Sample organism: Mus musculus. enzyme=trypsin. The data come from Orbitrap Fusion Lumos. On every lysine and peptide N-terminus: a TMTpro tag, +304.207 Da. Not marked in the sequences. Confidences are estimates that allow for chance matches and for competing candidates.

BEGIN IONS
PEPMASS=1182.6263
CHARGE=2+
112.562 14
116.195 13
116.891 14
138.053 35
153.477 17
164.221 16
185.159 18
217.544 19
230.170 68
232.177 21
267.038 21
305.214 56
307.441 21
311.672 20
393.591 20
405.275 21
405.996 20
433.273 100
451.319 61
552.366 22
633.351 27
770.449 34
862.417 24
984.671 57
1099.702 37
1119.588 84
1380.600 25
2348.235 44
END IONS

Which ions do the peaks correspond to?
y1 451.319; y2 552.366; y3 984.671; y4 1099.702; b1 433.273; b3 633.351; b5 862.417; a1 405.275; tag ion 305.214

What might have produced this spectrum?
QAENDSSNDDKTK (almost certain)

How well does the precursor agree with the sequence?
The error is -0.2 ppm relative to the theoretical m/z of 1182.6266.

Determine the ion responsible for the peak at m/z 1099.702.
m/z 1099.702 represents y4, namely the last 4 residues (DKTK), charge 1+.

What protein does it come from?
Serrate RNA effector molecule homolog (Srrt, Q99MR6), residues 314 to 326.

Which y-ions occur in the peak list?
y1, y2, y3 and y4.